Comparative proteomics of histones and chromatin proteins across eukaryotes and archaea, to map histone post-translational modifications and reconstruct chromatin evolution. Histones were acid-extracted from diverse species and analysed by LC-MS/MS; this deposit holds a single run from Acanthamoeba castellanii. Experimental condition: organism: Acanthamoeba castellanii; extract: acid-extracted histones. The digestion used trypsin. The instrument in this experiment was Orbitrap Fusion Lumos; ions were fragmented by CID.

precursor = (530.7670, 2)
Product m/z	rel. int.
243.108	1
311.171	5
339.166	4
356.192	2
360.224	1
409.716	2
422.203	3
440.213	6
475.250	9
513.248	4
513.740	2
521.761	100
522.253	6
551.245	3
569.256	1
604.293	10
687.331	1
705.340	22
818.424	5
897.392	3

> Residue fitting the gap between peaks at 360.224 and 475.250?
Gap 115.026: aspartate (D), residue mass 115.027.

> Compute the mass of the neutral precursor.
1059.519 Da, which is the difference m/z − 1.00728 multiplied by 2.

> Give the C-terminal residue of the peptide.
It is lysine (K).

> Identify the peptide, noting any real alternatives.
1) QNITEDNVK - 0.99

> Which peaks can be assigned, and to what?
243.108 (b2+); 339.166 (b3-NH3+); 356.192 (b3+); 360.224 (y3+); 409.716 (y7++); 440.213 (b4-NH3+); 475.250 (y4+); 521.761 (prec-H2O++); 522.253 (prec-NH3++); 569.256 (b5-NH3+); 604.293 (y5+); 687.331 (y6-H2O+); 705.340 (y6+); 818.424 (y7+); 897.392 (b8-NH3+)

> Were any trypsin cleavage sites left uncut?
The peptide contains none.